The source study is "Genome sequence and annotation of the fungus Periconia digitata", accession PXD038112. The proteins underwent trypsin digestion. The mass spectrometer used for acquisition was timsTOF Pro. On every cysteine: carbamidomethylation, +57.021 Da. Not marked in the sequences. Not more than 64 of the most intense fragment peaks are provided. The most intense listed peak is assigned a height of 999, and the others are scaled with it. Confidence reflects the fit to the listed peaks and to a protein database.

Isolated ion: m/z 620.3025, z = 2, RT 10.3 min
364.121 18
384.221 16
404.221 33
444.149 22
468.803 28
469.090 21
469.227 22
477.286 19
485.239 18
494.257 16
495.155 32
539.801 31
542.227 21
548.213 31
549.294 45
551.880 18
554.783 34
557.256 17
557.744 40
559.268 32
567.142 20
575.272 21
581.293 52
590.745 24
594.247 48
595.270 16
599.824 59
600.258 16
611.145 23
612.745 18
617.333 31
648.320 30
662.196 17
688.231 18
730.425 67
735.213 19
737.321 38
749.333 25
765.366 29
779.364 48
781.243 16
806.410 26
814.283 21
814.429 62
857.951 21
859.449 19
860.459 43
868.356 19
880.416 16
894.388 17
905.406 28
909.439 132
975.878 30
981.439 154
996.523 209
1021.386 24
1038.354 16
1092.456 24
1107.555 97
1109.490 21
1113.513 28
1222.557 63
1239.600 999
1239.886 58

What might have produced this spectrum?
DQHELNVTQR
Estimated confidence: confident

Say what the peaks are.
1239.600  parent
996.523  y8
1107.555  y9-17
730.425  y6
737.321  b6
404.221  y3
617.333  y5
469.227  b8^2+
859.449  y7
364.121  b3-17

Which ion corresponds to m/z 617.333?
m/z 617.333 represents y5, namely the last 5 residues (NVTQR), charge 1+.

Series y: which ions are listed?
y3, y5, y6, y7 and y8.

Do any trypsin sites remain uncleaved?
None were missed.

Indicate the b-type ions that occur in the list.
b6 and b8.